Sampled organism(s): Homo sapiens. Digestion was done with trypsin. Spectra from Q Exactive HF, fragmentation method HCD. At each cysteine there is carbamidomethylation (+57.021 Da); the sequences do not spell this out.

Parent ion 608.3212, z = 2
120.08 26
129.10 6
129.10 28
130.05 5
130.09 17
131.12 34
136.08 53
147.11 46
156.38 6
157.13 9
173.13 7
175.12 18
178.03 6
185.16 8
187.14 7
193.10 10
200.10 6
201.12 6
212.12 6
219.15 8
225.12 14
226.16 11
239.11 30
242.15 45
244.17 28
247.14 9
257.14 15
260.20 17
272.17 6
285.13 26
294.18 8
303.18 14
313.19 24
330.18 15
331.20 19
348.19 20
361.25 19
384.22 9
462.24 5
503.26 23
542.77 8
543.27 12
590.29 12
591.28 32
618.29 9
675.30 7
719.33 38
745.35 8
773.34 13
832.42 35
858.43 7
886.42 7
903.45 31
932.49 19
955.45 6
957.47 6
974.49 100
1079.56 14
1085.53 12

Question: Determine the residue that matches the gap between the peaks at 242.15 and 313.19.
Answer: The gap equals 71.04 and corresponds to alanine (A), which has a residue mass of 71.04.

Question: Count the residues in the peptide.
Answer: Residue count: 11.

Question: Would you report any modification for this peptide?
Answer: No, nothing to report.

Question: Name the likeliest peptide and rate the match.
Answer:
* LQAAITDAEQR: 0.99

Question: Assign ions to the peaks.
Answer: 175.12 (y(1)) | 225.12 (b(2)-NH3) | 242.15 (b(2)) | 303.18 (y(2)) | 313.19 (b(3)) | 384.22 (b(4)) | 503.26 (y(4)) | 542.77 (y(10)-H2O^2) | 618.29 (y(5)) | 719.33 (y(6)) | 832.42 (y(7)) | 886.42 (y(8)-NH3) | 903.45 (y(8)) | 957.47 (y(9)-NH3) | 974.49 (y(9)) | 1085.53 (y(10)-NH3)

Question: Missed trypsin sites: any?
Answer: Missed sites: 0.

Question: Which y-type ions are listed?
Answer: y1, y2, y4, y5, y6, y7, y8 and y9.